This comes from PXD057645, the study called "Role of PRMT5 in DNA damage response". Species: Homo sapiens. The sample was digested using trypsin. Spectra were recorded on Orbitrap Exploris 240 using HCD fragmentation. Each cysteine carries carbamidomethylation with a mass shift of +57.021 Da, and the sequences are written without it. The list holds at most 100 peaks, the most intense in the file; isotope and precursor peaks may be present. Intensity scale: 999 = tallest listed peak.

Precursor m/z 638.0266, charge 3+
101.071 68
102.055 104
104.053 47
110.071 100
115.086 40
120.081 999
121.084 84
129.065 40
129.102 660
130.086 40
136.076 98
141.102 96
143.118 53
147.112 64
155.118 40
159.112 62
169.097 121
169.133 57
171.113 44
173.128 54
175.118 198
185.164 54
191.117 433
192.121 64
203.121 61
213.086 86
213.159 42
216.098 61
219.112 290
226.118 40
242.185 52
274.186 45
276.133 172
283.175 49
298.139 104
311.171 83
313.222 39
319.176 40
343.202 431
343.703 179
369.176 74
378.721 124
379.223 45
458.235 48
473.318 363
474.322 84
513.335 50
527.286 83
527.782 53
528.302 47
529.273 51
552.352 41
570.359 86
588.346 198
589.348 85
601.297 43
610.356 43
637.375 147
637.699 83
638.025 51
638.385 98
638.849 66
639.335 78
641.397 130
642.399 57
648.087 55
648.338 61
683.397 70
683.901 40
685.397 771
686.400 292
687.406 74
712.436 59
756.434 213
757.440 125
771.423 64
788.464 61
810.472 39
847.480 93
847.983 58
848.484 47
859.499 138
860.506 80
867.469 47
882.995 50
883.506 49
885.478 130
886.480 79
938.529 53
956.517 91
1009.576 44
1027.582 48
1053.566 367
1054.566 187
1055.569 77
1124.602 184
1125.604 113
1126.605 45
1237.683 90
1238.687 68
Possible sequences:
* FAGASIKIAPAEAPDAKVR (99%)
Modifications: none
Molecular formula: C86H142N24O25
Explained intensity: 73%
Bond coverage: 15 of 18
Precursor neutral mass: 1911.058 Da
Peaks accounted for: 101.071: internal-AG-CO, 102.055: imm E, 120.081: imm F, 121.084: imm F iso1, 129.065: internal-AG, 141.102: internal-AP-CO, 169.097: internal-AP, 175.118: y(1), 191.117: a(2), 192.121: a(2) iso1, 213.086: internal-PD, 216.098: internal-GAS, 219.112: b(2), 242.185: internal-IK, 274.186: y(2), 276.133: b(3), 298.139: internal-PAE, 313.222: internal-KIA, 343.202: y(6)^2, 343.703: y(6)^2 iso1, 369.176: internal-APAE, 378.721: y(7)^2, 379.223: y(7)^2 iso1, 473.318: y(4), 474.322: y(4) iso1, 527.286: y(10)^2, 529.273: b(6)-H2O, 588.346: y(5), 589.348: y(5) iso1, 638.025: precursor^3, 683.397: y(13)^2, 683.901: y(13)^2 iso1, 685.397: y(6), 686.400: y(6) iso1, 687.406: y(6) iso2, 756.434: y(7), 757.440: y(7) iso1, 788.464: b(8), 847.480: y(17)^2, 847.983: y(17)^2 iso1, 848.484: y(17)^2 iso2, 859.499: b(9), 860.506: b(9) iso1, 867.469: y(8)-H2O, 882.995: y(18)^2, 885.478: y(8), 886.480: y(8) iso1, 956.517: y(9), 1009.576: b(11)-H2O, 1027.582: b(11), 1053.566: y(10), 1054.566: y(10) iso1, 1055.569: y(10) iso2, 1124.602: y(11), 1125.604: y(11) iso1, 1126.605: y(11) iso2, 1237.683: y(12), 1238.687: y(12) iso1